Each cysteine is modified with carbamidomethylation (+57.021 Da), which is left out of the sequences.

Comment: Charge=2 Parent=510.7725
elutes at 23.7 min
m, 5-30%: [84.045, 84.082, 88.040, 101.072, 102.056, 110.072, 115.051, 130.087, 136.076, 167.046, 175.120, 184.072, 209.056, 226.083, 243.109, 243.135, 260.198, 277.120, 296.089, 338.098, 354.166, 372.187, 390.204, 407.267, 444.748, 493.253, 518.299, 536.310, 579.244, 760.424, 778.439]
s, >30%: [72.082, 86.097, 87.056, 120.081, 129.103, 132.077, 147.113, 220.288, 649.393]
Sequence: NQEIEFLK, 99%
Modifications: none; Chemical formula: C46H73N11O15; Monoisotopic mass: 1019.5288 Da; Mass error: +1.7 ppm; Share of listed intensity explained: 68%; Bonds covered: 6 of 7; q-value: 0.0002; Protein match: Keratin, type II cytoskeletal 2 epidermal (KRT2, P35908); Taxon: Homo sapiens; Neutral mass: 1019.530 Da; Cleavage: one end was not made by the enzyme; Order not fixed by the main ion series: N1-Q2
Interpreted peaks: y1 147.113, y2 260.198, y3 407.267, y4 536.310, y5 649.393, y6 778.439, b2 243.109, y1-H2O 129.103, y1-NH3 130.087, y4-H2O 518.299, y6-H2O 760.424, y7-H2O++ 444.748, b2-NH3 226.083, a1 87.056, int EI 243.135, int EF 277.120, int IEF 390.204, immonium E-H2O 84.045, immonium K-NH3 84.082, immonium L/I 86.097, immonium Q 101.072, immonium E 102.056, immonium F 120.081

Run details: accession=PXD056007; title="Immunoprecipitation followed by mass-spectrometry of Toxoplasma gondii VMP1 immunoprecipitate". Organism(s): Toxoplasma gondii RH. The sample: strain: RH TIR1; material: tachyzoites grown in human foreskin fibroblasts; genotype: VMP1 auxin-inducible degron, HA-tagged; treatment: no auxin (IAA); time: 48 h post-infection; extract: anti-HA immunoprecipitate. Proteins were digested with trypsin. Instrument = Q Exactive HF; fragmentation = HCD.